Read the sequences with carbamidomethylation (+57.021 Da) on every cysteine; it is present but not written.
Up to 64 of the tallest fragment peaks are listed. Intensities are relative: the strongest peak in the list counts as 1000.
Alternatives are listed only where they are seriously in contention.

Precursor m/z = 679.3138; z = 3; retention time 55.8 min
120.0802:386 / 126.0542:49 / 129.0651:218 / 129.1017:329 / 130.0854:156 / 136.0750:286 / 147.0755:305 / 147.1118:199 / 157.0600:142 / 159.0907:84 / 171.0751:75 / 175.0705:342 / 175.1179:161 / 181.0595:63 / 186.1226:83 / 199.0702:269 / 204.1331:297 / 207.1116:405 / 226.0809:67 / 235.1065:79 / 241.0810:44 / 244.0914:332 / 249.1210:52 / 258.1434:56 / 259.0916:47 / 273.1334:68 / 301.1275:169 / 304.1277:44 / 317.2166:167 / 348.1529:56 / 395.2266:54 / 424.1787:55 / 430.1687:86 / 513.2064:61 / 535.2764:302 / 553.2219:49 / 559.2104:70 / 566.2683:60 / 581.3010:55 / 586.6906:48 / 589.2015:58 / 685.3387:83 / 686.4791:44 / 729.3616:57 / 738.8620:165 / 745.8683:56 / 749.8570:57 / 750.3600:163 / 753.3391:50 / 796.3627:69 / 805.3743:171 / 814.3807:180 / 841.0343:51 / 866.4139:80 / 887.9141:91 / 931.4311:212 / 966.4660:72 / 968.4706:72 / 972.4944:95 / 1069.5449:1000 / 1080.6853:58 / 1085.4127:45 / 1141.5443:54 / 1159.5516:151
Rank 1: SSSFEEYHPPNDESLLGK 99%
Monoisotopic mass: 2034.9171 Da; Error: +1.2 ppm; Explained intensity: 70%; Bonds covered: 10 of 17; Protein's organism: Saccharomyces cerevisiae; Precursor neutral mass: 2034.920 Da; Termini: one end was not made by the enzyme; Residues the ladder does not order: Y7-H8, P10-L15
Ion assignments:
120.0802:386 (imm. F) / 126.0542:49 (?) / 129.0651:218 (?) / 129.1017:329 (y1-H2O) / 130.0854:156 (y1-NH3) / 136.0750:286 (imm. Y) / 147.0755:305 (a2) / 147.1118:199 (y1) / 157.0600:142 (b2-H2O) / 159.0907:84 (?) / 171.0751:75 (?) / 175.0705:342 (b2) / 175.1179:161 (?) / 181.0595:63 (?) / 186.1226:83 (y2-H2O) / 199.0702:269 (?) / 204.1331:297 (y2) / 207.1116:405 (internal-SF-CO) / 226.0809:67 (?) / 235.1065:79 (internal-SF) / 241.0810:44 (internal-EE-H2O) / 244.0914:332 (b3-H2O) / 249.1210:52 (?) / 258.1434:56 (?) / 259.0916:47 (internal-EE) / 273.1334:68 (internal-YH-CO) / 301.1275:169 (internal-YH) / 304.1277:44 (?) / 317.2166:167 (y3) / 348.1529:56 (?) / 395.2266:54 (?) / 424.1787:55 (internal-PPND) / 430.1687:86 (internal-EYH) / 513.2064:61 (?) / 535.2764:302 (y10²⁺) / 553.2219:49 (internal-PPNDE) / 559.2104:70 (internal-EEYH) / 566.2683:60 (?) / 581.3010:55 (?) / 586.6906:48 (?) / 589.2015:58 (?) / 685.3387:83 (y12²⁺) / 686.4791:44 (?) / 729.3616:57 (?) / 738.8620:165 (?) / 745.8683:56 (?) / 749.8570:57 (y13²⁺) / 750.3600:163 (?) / 753.3391:50 (?) / 796.3627:69 (?) / 805.3743:171 (y14-H2O²⁺) / 814.3807:180 (y14²⁺) / 841.0343:51 (?) / 866.4139:80 (?) / 887.9141:91 (y15²⁺) / 931.4311:212 (y16²⁺) / 966.4660:72 (?) / 968.4706:72 (?) / 972.4944:95 (y9) / 1069.5449:1000 (y10) / 1080.6853:58 (?) / 1085.4127:45 (?) / 1141.5443:54 (?) / 1159.5516:151 (?)

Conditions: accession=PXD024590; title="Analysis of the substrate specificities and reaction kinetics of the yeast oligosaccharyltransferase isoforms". This sample is of Saccharomyces cerevisiae origin. Sample details: strain: BY4742 derivative; material: purified oligosaccharyltransferase complex; genotype: OST3 complex only (ost6 deletion, OST3 overexpression, OST4-1D4 tag); extract: tryptic peptides, EndoH deglycosylated. Digestion enzyme: trypsin. For these measurements the instrument was Q Exactive and fragmentation was done by HCD.